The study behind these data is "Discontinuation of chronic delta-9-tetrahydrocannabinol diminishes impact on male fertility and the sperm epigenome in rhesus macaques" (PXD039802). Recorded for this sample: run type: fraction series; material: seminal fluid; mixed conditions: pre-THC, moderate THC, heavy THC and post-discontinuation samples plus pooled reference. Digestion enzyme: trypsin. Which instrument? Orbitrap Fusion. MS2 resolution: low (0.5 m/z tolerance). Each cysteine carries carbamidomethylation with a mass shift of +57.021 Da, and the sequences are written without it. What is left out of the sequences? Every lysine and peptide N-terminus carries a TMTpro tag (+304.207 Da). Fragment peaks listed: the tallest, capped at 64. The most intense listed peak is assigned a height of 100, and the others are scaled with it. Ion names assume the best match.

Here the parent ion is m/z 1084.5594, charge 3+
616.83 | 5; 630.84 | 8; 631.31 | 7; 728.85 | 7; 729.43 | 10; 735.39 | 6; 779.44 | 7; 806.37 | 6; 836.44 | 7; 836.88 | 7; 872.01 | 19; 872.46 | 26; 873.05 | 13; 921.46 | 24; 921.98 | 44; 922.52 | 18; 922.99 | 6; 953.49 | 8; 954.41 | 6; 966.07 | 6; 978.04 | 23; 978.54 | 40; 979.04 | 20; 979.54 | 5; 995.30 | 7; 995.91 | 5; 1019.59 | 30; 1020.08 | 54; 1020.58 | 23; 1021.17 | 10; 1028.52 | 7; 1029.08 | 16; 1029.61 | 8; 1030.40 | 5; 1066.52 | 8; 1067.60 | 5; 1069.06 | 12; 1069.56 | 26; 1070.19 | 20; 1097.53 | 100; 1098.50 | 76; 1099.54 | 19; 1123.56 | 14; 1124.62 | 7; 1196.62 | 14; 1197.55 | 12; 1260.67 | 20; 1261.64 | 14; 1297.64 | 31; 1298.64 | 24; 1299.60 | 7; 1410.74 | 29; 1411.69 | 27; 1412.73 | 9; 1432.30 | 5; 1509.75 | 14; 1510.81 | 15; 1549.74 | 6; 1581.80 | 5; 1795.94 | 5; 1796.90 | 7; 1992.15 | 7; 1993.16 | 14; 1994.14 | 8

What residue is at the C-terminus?
Arginine (R).

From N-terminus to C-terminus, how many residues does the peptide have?
The peptide has 27 residues.

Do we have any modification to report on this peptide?
No, none to report.

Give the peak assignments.
y(9) = 1097.53, y(10) +V = 1196.62, y(11) +T = 1297.64, y(12) +I = 1410.74, y(13) +V = 1509.75, y(16) +TNA = 1795.94, y(18) +PV = 1992.15, b(4) = 735.39, b(5) +A = 806.37, b(6) +F = 953.49, b(7) +L = 1066.52, b(8) +G = 1123.56, b(9) +H = 1260.67, b(9)++ = 630.84, b(11)++ +PV = 728.85, b(12)++ +T = 779.44, b(13)++ +N = 836.44, b(14)++ +A = 872.01, b(15)++ +V = 921.98, b(16)++ +I = 978.04, b(17)++ +T = 1028.52, b(17)-H2O++ = 1019.59, b(18)-H2O++ = 1069.06, b(6) isotope = 954.41, b(7) isotope = 1067.60, y(9) isotope = 1098.50, b(8) isotope = 1124.62, y(10) isotope = 1197.55, b(9) isotope = 1261.64, y(11) isotope = 1298.64, y(12) isotope = 1411.69, y(13) isotope = 1510.81

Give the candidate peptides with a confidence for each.
ETAEAFLGHPVTNAVITVPAYFNDSQR
Assignment confidence: 0.99
Also possible: none found

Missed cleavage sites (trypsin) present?
Missed sites: 0.

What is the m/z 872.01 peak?
The signal at m/z 872.01 is annotated b(14)++: the first 14 residues (ETAEAFLGHPVTNA), charge 2+.

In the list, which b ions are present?
b4, b5, b6, b7, b8, b9, b11, b12, b13, b14, b15, b16 and b17.